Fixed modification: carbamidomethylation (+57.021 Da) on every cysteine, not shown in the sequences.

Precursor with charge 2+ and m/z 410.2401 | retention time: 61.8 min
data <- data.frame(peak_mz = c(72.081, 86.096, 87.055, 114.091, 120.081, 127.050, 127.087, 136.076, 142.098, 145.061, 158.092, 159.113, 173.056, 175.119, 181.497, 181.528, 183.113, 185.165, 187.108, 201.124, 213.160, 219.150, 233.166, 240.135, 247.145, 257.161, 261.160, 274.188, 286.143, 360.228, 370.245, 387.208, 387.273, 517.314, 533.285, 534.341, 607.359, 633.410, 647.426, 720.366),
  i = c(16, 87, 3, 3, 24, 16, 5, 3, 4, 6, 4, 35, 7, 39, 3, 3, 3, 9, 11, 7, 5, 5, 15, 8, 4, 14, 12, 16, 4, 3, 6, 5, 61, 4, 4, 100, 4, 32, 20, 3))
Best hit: GDLFLVR (prob. 99%)
Calculated mass: 818.4650 Da
Order not shown by the fragments: G1-D2
Peaks accounted for: 175.119 is y1, 274.188 is y2, 387.273 is y3, 534.341 is y4, 647.426 is y5, 173.056 is b2, 286.143 is b3, 158.092 is y1-NH3, 257.161 is y2-NH3, 370.245 is y3-NH3, 517.314 is y4-NH3, 145.061 is a2, 185.165 is internal LV-CO, 213.160 is internal LV, 233.166 is internal LF-CO, 261.160 is internal LF, 360.228 is internal FLV, 72.081 is imm(V), 86.096 is imm(L/I), 120.081 is imm(F)

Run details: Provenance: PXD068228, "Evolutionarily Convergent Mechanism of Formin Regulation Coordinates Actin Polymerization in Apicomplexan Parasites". Sample from Toxoplasma gondii ME49. Conditions of this sample: strain: ME49; extract: in-gel tryptic digest. Protease: trypsin. Note that the instrument was Orbitrap Eclipse.